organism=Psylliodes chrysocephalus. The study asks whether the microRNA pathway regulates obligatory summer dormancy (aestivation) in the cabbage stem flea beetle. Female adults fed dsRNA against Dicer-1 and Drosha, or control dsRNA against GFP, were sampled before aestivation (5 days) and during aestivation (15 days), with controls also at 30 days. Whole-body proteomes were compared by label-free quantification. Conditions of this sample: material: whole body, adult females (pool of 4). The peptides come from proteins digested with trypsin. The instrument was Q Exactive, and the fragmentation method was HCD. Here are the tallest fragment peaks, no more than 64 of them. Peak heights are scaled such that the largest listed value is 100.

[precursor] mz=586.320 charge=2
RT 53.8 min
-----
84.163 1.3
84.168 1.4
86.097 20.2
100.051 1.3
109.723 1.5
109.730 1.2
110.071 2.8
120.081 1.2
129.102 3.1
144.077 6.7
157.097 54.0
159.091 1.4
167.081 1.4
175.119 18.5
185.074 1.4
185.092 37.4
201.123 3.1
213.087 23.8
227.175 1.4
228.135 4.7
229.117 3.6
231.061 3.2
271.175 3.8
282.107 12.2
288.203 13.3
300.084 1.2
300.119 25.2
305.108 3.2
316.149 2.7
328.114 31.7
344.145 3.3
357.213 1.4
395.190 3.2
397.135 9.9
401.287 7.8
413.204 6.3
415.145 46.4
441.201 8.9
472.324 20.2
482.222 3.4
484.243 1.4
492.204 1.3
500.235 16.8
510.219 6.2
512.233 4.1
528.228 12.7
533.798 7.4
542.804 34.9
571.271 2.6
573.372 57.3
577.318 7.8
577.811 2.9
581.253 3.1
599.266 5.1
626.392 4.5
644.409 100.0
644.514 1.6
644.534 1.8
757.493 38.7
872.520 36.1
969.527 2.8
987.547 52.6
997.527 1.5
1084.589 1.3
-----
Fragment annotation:
86.10,L/I immonium
157.10,a2+
167.08,b2-H2O+
175.12,y1+
185.09,b2+
201.12,internal-DL-CO
213.09,internal-PD
227.18,internal-IL
229.12,internal-DL
231.06,internal-DD
271.18,y2-NH3+
282.11,b3-H2O+
288.20,y2+
300.12,b3+
328.11,internal-PDD
344.15,internal-DDL
357.21,internal-LATA
397.14,b4-H2O+
401.29,y3+
415.15,b4+
441.20,internal-PDDL
472.32,y4+
500.24,a5+
510.22,b5-H2O+
512.23,internal-PDDLA
528.23,b5+
533.80,y10-H2O++
542.80,y10++
571.27,a6+
573.37,y5+
577.32,prec-H2O++
577.81,prec-NH3++
581.25,b6-H2O+
599.27,b6+
626.39,y6-H2O+
644.41,y6+
757.49,y7+
872.52,y8+
969.53,a10+
987.55,y9+
997.53,b10+
Best hit: SPDDLATAILR
ID confidence: 99%
Mods: none; Molecular formula: C50H86N14O18; Calculated mass: 1170.6245 Da; Intensity explained: 93%; Cleavages seen: 10 of 10; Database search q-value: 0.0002; Source protein: vesicle-fusing ATPase (PSYICH_LOCUS3074, A0A9P0G9Y4); Position in protein: 6-16; Protein's organism: Psylliodes chrysocephalus; Neutral mass: 1170.625 Da; Stretches of unproven order: none